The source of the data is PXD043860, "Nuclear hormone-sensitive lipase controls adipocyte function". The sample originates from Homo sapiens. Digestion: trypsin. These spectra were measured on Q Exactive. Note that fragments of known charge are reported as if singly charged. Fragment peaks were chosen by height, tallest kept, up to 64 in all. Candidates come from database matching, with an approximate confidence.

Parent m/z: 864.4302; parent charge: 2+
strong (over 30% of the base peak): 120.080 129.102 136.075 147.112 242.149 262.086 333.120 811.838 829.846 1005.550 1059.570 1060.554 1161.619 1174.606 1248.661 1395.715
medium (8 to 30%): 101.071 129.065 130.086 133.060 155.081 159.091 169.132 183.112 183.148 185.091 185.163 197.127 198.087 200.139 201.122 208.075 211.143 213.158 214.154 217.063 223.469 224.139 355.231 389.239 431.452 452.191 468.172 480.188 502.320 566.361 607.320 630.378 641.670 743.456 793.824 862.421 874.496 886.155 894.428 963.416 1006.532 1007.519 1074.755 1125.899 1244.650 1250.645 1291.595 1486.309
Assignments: 147.112 y1 +K, 389.239 y3 +LE, 502.320 y4 +L, 630.378 y5 +Q, 743.456 y6 +L, 874.496 y7 +M, 1005.550 y8 +M, 1161.619 y10 +GV, 1248.661 y11 +S, 1395.715 y12 +F, 262.086 b2 +M[Oxidation]N, 333.120 b3 +A, 480.188 b4 +F, 129.102 y1-H2O, 130.086 y1-NH3, 198.087 b2-CH4SO, 452.191 a4, 355.231 internal LQL, 101.071 Imm-Q, 120.080 Imm-F
Peptide: M[Oxidation]NAFSGVMMLQLLEK
Posterior probability: 0.99
Modified residues: oxidation on M1; Backbone bonds with an ion: 11 of 14; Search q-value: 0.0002; Source protein: Ethylmalonyl-CoA decarboxylase (ECHDC1, Q9NTX5); Location: 75-89; Observed mass: 1726.846 Da